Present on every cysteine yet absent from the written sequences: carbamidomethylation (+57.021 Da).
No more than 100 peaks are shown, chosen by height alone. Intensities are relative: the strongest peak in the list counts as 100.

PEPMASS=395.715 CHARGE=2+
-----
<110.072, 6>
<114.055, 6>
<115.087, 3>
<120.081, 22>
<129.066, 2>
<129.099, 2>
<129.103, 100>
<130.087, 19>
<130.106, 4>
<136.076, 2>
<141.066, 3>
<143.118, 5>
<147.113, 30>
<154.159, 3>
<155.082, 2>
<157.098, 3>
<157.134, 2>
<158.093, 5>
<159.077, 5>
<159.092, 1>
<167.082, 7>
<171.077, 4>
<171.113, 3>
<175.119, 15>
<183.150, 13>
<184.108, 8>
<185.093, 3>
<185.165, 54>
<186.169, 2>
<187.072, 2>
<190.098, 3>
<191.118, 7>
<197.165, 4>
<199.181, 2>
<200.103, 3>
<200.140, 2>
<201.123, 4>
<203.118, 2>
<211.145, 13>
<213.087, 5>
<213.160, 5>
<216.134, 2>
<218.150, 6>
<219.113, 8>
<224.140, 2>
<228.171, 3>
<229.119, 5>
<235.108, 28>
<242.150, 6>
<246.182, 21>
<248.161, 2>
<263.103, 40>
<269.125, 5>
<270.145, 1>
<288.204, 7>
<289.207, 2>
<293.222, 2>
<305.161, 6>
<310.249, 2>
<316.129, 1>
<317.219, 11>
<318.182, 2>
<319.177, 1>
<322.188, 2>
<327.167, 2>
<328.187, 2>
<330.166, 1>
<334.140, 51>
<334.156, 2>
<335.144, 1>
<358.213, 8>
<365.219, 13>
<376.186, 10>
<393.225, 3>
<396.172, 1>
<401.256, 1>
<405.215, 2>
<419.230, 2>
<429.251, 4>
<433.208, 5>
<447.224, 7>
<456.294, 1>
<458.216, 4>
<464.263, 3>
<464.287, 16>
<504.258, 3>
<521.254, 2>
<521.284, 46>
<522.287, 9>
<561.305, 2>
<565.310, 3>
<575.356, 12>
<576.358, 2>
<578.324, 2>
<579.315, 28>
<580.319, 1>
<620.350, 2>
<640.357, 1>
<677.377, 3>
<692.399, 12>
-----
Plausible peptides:
  [+42.0106]-AGVGAAFR 99%
Modified residues: acetylation on the N-terminus
Theoretical neutral mass: 789.4133 Da
Explained intensity: 17%
Source protein: Transmembrane protein 256 (Tmem256, Q5F285)
Protein positions: 2-9
Measured neutral mass: 789.415 Da
Order taken from the database: none
Peak annotations:
175.119: y1
322.188: y2
393.225: y3
464.263: y4
521.284: y5
620.350: y6
677.377: y7
114.055: b1
171.077: b2
270.145: b3
327.167: b4
158.093: y1-NH3
305.161: y2-NH3
504.258: y5-NH3
242.150: a3
120.081: immonium F
522.287: y5 isotope

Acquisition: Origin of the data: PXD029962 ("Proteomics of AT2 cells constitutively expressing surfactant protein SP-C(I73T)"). Sample origin: Mus musculus. Recorded for this sample: strain: C57BL/6J; material: isolated lung alveolar type 2 cells; genotype: Sftpc I73T knock-in (I73T/CreERT). Digestion: trypsin. Run on Q Exactive HF, fragmented with HCD.